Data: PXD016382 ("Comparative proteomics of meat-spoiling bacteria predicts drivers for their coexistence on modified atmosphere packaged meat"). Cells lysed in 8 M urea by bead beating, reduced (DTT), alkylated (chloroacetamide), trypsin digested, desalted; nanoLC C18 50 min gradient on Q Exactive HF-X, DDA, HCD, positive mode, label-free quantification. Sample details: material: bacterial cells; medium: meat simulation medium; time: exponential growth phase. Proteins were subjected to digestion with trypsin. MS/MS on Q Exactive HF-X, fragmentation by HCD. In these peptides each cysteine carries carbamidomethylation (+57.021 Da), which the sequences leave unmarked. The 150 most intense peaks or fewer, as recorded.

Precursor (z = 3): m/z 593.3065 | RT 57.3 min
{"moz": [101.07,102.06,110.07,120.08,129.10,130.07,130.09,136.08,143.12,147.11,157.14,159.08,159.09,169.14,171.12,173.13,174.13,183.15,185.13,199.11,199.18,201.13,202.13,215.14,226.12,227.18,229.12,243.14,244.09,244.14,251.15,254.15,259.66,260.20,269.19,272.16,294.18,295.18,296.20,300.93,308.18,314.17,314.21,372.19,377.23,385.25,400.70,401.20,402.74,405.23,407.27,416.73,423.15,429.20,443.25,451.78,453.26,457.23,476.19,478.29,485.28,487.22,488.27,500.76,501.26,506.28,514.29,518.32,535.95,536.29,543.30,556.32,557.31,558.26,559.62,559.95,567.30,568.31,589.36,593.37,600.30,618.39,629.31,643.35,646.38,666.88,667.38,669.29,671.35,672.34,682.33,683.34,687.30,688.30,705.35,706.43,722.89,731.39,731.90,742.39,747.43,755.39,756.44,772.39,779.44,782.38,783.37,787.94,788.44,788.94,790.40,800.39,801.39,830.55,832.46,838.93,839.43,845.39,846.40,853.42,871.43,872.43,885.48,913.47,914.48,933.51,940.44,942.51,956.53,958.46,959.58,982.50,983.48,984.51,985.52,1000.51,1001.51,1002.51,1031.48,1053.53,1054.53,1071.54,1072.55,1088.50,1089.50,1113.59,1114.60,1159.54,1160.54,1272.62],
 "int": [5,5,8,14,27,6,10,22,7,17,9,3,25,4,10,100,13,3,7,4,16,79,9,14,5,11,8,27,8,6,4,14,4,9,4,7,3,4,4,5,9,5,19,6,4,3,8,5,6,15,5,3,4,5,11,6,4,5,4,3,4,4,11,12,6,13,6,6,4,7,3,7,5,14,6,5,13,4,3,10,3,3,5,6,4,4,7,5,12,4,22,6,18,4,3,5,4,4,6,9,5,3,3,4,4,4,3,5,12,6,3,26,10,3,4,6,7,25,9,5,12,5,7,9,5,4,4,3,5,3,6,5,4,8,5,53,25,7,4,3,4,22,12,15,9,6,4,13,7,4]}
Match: TPGLHIAGWYDCFLK (0.99)
Modified residues: only the fixed ones
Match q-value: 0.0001
Residues whose order the peaks leave open: G3-L4
Peaks accounted for:
129.10 y1-H2O
845.39 y6
159.09 immonium W
682.33 y5
136.08 immonium Y
147.11 y1
405.23 PGLH internal
1088.50 y8
120.08 immonium F
506.28 b5
1159.54 y9
567.30 y4
488.27 b5-H2O
171.12 a2
130.09 y1-NH3
260.20 y2
846.40 y6 iso1
1089.50 y8 iso1
308.18 GLH internal
110.07 immonium H
1160.54 y9 iso1
839.43 y14(2+) iso1
683.34 y5 iso1
838.93 y14(2+)
518.32 PGLHI internal
559.62 y14(3+)
747.43 b8
559.95 y14(3+) iso1
407.27 y3
199.11 b2
568.31 y4 iso1
1031.48 y7
933.51 b9
1272.62 y10
589.36 PGLHIA internal
705.35 y11(2+)
790.40 y13(2+)
478.29 a5